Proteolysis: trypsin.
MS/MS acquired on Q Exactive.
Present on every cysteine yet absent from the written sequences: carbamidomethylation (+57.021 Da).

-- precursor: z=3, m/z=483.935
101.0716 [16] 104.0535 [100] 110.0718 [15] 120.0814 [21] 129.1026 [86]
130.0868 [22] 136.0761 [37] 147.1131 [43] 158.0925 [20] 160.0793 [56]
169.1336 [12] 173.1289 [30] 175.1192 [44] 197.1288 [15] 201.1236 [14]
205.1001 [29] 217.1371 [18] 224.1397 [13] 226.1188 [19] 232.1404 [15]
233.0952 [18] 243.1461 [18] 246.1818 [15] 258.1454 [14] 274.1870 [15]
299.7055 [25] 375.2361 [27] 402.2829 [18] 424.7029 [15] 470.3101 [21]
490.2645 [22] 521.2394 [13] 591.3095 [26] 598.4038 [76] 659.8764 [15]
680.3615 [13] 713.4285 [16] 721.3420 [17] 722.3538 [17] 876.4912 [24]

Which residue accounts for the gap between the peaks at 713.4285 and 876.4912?
The gap is 163.0627, which matches tyrosine (Y), residue mass 163.0633.

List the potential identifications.
- MTVNKYDPVVRK, 99%

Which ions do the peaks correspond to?
104.05: imm M, 129.10: y1-H2O, 130.09: y1-NH3, 136.08: imm Y, 147.11: y1, 169.13: internal PV-CO, 173.13: internal TV-CO, 197.13: internal PV, 201.12: internal TV, 205.10: a2, 233.10: b2, 243.15: internal NK, 299.71: y5²⁺, 402.28: y3, 598.40: y5, 659.88: y11²⁺, 713.43: y6, 876.49: y7

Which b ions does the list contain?
b2.